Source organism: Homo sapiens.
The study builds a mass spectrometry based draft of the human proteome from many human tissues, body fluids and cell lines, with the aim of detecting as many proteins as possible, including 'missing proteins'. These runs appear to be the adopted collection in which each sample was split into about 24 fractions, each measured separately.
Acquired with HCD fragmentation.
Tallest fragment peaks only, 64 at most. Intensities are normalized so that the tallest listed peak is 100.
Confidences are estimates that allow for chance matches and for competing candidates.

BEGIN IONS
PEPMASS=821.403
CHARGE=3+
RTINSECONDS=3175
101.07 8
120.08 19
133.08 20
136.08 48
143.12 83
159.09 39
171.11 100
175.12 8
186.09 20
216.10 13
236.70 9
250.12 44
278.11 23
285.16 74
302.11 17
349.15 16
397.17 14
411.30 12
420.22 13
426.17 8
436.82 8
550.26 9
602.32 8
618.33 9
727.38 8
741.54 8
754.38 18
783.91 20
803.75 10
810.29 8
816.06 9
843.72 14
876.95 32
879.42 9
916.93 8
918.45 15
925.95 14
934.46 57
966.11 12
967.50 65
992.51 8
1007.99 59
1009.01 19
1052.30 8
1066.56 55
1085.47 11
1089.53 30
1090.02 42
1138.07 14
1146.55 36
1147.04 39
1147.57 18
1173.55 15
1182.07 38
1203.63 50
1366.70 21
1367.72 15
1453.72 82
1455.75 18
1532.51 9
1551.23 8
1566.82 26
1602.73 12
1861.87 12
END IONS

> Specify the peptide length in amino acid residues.
20 amino acid residues.

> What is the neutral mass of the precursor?
By the relation M = (m/z − 1.00728) × 3, M is 2461.187 Da.

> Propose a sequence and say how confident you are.
VANYFDWISYHVGRPFISQY
How sure: 99%

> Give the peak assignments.
101.07 [Imm-Q], 120.08 [Imm-F], 136.08 [Imm-Y], 143.12 [a2], 159.09 [Imm-W], 171.11 [b2], 186.09 [internal AN], 216.10 [internal SQ], 250.12 [internal NY-CO], 278.11 [internal NY], 285.16 [b3], 349.15 [internal ANY], 397.17 [y3], 426.17 [internal YFD], 550.26 [internal WISY], 602.32 [y10^2], 727.38 [y12^2], 754.38 [y6], 783.91 [y13^2], 876.95 [y14^2], 925.95 [y15-NH3^2], 934.46 [y15^2], 967.50 [y8], 1007.99 [y16^2], 1066.56 [y9], 1089.53 [y17^2], 1146.55 [y18^2], 1173.55 [y19-NH3^2], 1182.07 [y19^2], 1203.63 [y10], 1366.70 [y11], 1453.72 [y12], 1566.82 [y13]

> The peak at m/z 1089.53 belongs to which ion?
The m/z 1089.53 peak is y17^2, meaning the last 17 residues (YFDWISYHVGRPFISQY), charge 2+.

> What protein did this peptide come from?
Complement factor I (CFI, P05156), residues 562 to 581.

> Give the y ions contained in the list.
y3, y6, y8, y9, y10, y11, y12, y13, y14, y15, y16, y17, y18 and y19.

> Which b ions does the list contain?
b2 and b3.